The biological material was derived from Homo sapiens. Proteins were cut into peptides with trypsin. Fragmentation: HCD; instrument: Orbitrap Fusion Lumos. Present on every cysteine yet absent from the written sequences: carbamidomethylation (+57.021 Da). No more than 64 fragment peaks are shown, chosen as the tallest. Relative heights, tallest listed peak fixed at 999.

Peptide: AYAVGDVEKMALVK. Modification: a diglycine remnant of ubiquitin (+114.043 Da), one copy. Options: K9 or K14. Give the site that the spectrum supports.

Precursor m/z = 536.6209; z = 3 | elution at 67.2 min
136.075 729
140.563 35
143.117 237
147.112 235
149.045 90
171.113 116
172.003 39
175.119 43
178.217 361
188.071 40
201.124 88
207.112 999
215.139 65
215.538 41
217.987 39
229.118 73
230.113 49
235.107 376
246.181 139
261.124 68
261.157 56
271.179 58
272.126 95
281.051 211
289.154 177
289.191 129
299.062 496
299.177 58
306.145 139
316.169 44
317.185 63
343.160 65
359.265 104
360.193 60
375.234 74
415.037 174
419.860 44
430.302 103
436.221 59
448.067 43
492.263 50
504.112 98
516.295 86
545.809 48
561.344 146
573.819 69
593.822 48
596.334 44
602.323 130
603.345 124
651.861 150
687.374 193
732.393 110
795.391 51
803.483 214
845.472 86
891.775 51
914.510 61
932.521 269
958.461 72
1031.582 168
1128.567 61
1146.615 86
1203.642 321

There is a fit between y1 at 147.112, y2 at 246.181 and y5 at 561.344 and K9, and none between y1 at 147.112, y2 at 246.181 and y5 at 561.344 and K14. Position of the modification: K9. Written out: AYAVGDVEK[GG]MALVK.

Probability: 99%
Fragment ions:
- 147.11: y1
- 246.18: y2
- 359.27: y3
- 430.30: y4
- 561.34: y5
- 803.48: y6
- 932.52: y7
- 1031.58: y8
- 516.30: y8 2+
- 1146.62: y9
- 573.82: y9 2+
- 1203.64: y10
- 602.32: y10 2+
- 651.86: y11 2+
- 687.37: y12 2+
- 235.11: b2
- 306.15: b3
- 914.51: y7-H2O
- 207.11: a2
- 143.12: int. AV-CO
- 171.11: int. AV
- 201.12: int. VE-CO
- 229.12: int. VE
- 272.13: int. VGD
- 316.17: int. MAL
- 343.16: int. AVGD
- 136.08: imm(Y)